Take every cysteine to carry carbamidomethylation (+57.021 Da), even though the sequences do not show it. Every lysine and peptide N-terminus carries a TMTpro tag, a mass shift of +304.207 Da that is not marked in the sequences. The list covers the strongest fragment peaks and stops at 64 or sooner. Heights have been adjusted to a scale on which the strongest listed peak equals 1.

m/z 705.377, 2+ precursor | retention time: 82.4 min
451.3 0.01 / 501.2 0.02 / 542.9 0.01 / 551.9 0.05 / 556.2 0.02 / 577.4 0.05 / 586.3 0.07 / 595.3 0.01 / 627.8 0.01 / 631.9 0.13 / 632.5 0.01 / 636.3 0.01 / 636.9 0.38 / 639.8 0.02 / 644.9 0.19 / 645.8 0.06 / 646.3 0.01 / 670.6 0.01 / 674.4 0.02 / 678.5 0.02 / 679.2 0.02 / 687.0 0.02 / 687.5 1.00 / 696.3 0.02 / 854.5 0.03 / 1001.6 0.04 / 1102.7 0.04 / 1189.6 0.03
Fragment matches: b5+ (854.5), b6+ (1001.6), b7+ (1102.7), b8+ (1189.6)
Call: ALTTYFTSTT [fairly high]
Calculated monoisotopic mass: 1408.7411 Da
Cleavages seen: 4 of 9
Observed mass: 1408.739 Da
Peptide ends: one end was not made by the enzyme
Order not shown by the fragments: A1-Y5

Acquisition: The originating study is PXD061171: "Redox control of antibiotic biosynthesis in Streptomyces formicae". Sample source (organism): Streptomyces formicae. Sample conditions: material: whole-cell biomass; medium: SFM agar; time: 5 days growth. The protease used was trypsin. The mass spectrometer used was Orbitrap Eclipse, with CID as the fragmentation method. Fragment m/z values are accurate only to about 0.5.